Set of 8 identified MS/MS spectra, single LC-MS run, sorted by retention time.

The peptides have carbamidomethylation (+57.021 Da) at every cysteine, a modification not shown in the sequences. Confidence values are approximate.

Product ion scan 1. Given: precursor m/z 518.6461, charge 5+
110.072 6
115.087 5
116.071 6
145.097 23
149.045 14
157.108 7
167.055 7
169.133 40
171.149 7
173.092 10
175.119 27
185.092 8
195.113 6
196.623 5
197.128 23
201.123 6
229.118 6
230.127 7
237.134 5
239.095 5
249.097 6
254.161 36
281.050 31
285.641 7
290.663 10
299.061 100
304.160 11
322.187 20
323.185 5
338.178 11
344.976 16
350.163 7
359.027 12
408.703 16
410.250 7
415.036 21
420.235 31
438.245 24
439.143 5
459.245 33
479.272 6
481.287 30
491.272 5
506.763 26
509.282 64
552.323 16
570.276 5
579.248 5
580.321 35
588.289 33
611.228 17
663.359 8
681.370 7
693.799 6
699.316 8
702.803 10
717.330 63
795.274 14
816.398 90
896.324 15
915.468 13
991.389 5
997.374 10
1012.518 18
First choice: [Carbamyl]-ASYRRPPSAATTCDPVVEEHFR (90%)
Annotated peaks: 175.119 = y1; 322.187 = y2; 459.245 = y3; 230.127 = y3(2+); 588.289 = y4; 717.330 = y5; 816.398 = y6; 408.703 = y6(2+); 915.468 = y7; 1012.518 = y8; 506.763 = y8(2+); 338.178 = y8(3+); 157.108 = y1-H2O; 570.276 = y4-H2O; 285.641 = y4-H2O(2+); 699.316 = y5-H2O; 350.163 = y5-H2O(2+); 438.245 = internal RPPS; 110.072 = imm. H

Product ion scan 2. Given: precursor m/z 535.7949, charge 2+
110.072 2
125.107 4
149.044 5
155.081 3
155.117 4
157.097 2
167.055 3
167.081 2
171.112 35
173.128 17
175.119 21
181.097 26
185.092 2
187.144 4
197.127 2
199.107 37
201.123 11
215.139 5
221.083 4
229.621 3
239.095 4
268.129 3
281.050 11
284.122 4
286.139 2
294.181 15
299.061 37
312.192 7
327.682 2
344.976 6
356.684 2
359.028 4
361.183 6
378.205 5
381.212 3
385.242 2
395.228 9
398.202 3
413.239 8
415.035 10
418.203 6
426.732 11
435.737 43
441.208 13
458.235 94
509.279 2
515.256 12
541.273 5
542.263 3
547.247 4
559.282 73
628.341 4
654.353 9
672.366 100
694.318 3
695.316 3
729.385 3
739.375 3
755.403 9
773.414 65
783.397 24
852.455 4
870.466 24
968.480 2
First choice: LSPTLTPGER (99%)
Annotated peaks: 175.119 = y1; 361.183 = y3; 458.235 = y4; 559.282 = y5; 672.366 = y6; 773.414 = y7; 870.466 = y8; 435.737 = y8(2+); 201.123 = b2; 441.208 = y4-NH3; 541.273 = y5-H2O; 654.353 = y6-H2O; 327.682 = y6-H2O(2+); 755.403 = y7-H2O; 378.205 = y7-H2O(2+); 852.455 = y8-H2O; 426.732 = y8-H2O(2+); 381.212 = b4-H2O; 173.128 = a2; 155.081 = internal PG; 157.097 = internal SP-CO; 167.081 = internal SP-H2O; 171.112 = internal PT-CO; 181.097 = internal PT-H2O; 185.092 = internal SP; 187.144 = internal TL-CO; 197.127 = internal TL-H2O; 199.107 = internal PT; 215.139 = internal TL; 268.129 = internal SPT-H2O; 284.122 = internal PGE; 286.139 = internal SPT; 294.181 = internal PTL-H2O; 312.192 = internal PTL; 413.239 = internal PTLT

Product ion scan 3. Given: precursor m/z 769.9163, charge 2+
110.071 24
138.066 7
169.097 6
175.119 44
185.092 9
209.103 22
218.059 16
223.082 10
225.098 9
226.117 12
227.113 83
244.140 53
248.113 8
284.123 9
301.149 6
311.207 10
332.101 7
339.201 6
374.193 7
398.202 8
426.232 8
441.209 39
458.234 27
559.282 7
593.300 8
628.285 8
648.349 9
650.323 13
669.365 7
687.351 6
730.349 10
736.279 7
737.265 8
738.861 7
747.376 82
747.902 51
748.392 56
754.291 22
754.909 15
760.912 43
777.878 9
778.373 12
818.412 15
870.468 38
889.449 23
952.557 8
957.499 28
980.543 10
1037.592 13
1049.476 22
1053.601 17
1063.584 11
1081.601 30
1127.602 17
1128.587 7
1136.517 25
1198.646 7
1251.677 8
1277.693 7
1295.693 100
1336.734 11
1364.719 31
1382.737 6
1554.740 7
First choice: SRPAGLSPTLTPGER (99%)
Annotated peaks: 175.119 = y1; 458.234 = y4; 559.282 = y5; 870.468 = y8; 957.499 = y9; 1127.602 = y11; 1198.646 = y12; 1295.693 = y13; 648.349 = y13(2+); 244.140 = b2; 669.365 = b7; 980.543 = b10; 1081.601 = b11; 1364.719 = b14; 441.209 = y4-NH3; 1277.693 = y13-H2O; 227.113 = b2-NH3; 1063.584 = b11-H2O; 952.557 = a10; 1053.601 = a11; 760.912 = precursor-H2O(2+); 169.097 = internal PA; 185.092 = internal SP; 226.117 = internal PAG; 284.123 = internal PGE; 339.201 = internal PAGL; 426.232 = internal PAGLS

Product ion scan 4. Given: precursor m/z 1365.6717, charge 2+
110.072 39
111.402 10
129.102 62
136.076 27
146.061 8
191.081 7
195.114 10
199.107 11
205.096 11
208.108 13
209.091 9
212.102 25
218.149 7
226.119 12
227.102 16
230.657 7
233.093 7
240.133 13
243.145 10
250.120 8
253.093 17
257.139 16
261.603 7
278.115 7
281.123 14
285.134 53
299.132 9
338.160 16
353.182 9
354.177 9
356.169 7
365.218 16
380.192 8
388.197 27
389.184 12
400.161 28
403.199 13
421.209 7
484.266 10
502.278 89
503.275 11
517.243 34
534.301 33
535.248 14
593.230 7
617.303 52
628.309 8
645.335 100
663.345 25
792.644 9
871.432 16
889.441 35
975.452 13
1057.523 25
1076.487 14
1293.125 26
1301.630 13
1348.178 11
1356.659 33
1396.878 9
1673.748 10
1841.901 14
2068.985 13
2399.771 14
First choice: KNYKEPEPAPNSVSITGSVDDHFAK (99%)
Annotated peaks: 218.149 = y2; 365.218 = y3; 502.278 = y4; 617.303 = y5; 975.452 = y9; 1841.901 = y18; 1301.630 = y24(2+); 243.145 = b2; 534.301 = b4; 663.345 = b5; 889.441 = b7; 1057.523 = b9; 129.102 = y1-H2O; 484.266 = y4-H2O; 226.119 = b2-NH3; 388.197 = b3-H2O; 389.184 = b3-NH3; 645.335 = b5-H2O; 871.432 = b7-H2O; 1356.659 = precursor-H2O(2+); 199.107 = internal EP-CO; 209.091 = internal EP-H2O; 212.102 = internal PN; 227.102 = internal EP; 250.120 = internal NY-CO; 253.093 = internal DH; 257.139 = internal HF-CO; 278.115 = internal NY; 281.123 = internal PNS-H2O; 285.134 = internal HF; 299.132 = internal PNS; 356.169 = internal HFA; 380.192 = internal PAPN; 400.161 = internal DHF; 403.199 = internal YKE-H2O; 421.209 = internal YKE; 535.248 = internal NYKE; 110.072 = imm. H; 136.076 = imm. Y

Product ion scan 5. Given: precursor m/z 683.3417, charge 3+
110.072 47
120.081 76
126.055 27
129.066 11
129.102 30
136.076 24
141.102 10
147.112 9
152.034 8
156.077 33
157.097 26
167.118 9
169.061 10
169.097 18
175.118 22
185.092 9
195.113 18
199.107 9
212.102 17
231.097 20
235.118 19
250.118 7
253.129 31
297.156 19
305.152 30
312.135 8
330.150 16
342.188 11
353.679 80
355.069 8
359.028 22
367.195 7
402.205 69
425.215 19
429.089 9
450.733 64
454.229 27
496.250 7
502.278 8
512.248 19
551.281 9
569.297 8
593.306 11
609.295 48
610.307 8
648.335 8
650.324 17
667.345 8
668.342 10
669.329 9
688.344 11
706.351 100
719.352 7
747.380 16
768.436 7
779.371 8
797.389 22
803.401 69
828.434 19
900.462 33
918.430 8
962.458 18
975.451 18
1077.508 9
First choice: IPMTPTSSFVSPPPPTASPH (90%)
Annotated peaks: 156.077 = y1; 253.129 = y2; 512.248 = y5; 609.295 = y6; 305.152 = y6(2+); 706.351 = y7; 353.679 = y7(2+); 803.401 = y8; 402.205 = y8(2+); 900.462 = y9; 450.733 = y9(2+); 342.188 = b3; 962.458 = b9; 235.118 = y2-H2O; 688.344 = y7-H2O; 425.215 = b4-H2O; 797.389 = b8-H2O; 157.097 = internal SP-CO; 167.118 = internal PP-CO; 185.092 = internal SP; 195.113 = internal PP; 199.107 = internal TP; 312.135 = internal PMT-H2O; 330.150 = internal PMT; 367.195 = internal PPTA; 454.229 = internal PPTAS; 551.281 = internal PPPTAS; 110.072 = imm. H; 120.081 = imm. F

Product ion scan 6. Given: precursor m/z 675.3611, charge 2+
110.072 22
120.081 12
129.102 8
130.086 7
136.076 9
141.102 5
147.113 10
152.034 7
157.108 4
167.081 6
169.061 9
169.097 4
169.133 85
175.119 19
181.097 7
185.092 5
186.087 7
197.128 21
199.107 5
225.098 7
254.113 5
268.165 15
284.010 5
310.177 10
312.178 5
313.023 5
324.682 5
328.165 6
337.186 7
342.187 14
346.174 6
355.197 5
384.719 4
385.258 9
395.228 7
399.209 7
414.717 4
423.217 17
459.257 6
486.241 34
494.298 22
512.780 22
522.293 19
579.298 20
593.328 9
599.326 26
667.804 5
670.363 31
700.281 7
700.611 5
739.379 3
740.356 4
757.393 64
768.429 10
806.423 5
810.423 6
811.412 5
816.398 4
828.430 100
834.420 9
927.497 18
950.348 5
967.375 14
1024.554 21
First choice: [Gln->pyro-Glu]-QTLPVASALSSHR (99%)
Annotated peaks: 175.119 = y1; 312.178 = y2; 399.209 = y3; 486.241 = y4; 599.326 = y5; 670.363 = y6; 757.393 = y7; 828.430 = y8; 414.717 = y8(2+); 927.497 = y9; 1024.554 = y10; 512.780 = y10(2+); 522.293 = b5; 593.328 = b6; 157.108 = y1-H2O; 739.379 = y7-H2O; 810.423 = y8-H2O; 811.412 = y8-NH3; 579.298 = b12-H2O(2+); 185.092 = a2; 494.298 = a5; 169.133 = internal PV-CO; 197.128 = internal PV; 225.098 = internal SH; 268.165 = internal PVA; 355.197 = internal PVAS; 110.072 = imm. H

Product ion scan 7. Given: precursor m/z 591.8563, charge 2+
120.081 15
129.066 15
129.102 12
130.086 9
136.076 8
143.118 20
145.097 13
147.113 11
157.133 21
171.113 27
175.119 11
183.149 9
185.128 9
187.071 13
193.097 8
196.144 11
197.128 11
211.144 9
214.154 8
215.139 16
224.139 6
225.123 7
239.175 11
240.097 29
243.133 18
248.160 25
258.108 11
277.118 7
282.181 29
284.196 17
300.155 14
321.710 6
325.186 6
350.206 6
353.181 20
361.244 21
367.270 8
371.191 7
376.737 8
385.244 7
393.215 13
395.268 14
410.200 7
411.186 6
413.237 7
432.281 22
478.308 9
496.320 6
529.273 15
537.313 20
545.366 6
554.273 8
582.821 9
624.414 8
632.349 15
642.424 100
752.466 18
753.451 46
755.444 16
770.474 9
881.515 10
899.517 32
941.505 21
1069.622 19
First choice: LGLEQPLALTK (99%)
Annotated peaks: 147.113 = y1; 248.160 = y2; 361.244 = y3; 432.281 = y4; 545.366 = y5; 642.424 = y6; 321.710 = y6(2+); 770.474 = y7; 899.517 = y8; 1069.622 = y10; 171.113 = b2; 284.196 = b3; 413.237 = b4; 129.102 = y1-H2O; 130.086 = y1-NH3; 752.466 = y7-H2O; 753.451 = y7-NH3; 376.737 = y7-H2O(2+); 881.515 = y8-H2O; 143.118 = a2; 385.244 = a4; 157.133 = internal LA-CO; 183.149 = internal PL-CO; 185.128 = internal LA; 197.128 = internal LT-H2O; 211.144 = internal PL; 215.139 = internal LT; 225.123 = internal LE-H2O; 240.097 = internal EQ-H2O; 243.133 = internal LE; 258.108 = internal EQ; 282.181 = internal PLA; 300.155 = internal GLE; 353.181 = internal LEQ-H2O; 371.191 = internal LEQ

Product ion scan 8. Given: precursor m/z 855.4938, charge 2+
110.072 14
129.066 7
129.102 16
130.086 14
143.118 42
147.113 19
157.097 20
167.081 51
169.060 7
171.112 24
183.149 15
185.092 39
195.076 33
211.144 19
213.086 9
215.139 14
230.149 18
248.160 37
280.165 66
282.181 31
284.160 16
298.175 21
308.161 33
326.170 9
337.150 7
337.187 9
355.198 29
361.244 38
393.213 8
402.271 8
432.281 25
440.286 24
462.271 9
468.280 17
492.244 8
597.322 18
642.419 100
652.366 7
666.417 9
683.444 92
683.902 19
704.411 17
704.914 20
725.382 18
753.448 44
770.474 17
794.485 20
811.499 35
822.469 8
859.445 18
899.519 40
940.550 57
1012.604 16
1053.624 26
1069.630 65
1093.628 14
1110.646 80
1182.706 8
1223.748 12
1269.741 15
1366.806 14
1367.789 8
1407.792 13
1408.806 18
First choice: [Acetyl]-TSLPSLGLEQPLALTK (90%)
Annotated peaks: 147.113 = y1; 248.160 = y2; 361.244 = y3; 432.281 = y4; 642.419 = y6; 770.474 = y7; 899.519 = y8; 1012.604 = y9; 1069.630 = y10; 1182.706 = y11; 1269.741 = y12; 1366.806 = y13; 683.902 = y13(2+); 129.102 = y1-H2O; 130.086 = y1-NH3; 230.149 = y2-H2O; 753.448 = y7-NH3; 213.086 = b2-H2O; 326.170 = b3-H2O; 280.165 = internal SLP-H2O; 282.181 = internal PLA; 298.175 = internal SLP; 355.198 = internal PSLG; 468.280 = internal PSLGL; 597.322 = internal PSLGLE

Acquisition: The sample was prepared from Homo sapiens. MS/MS fragmentation: HCD.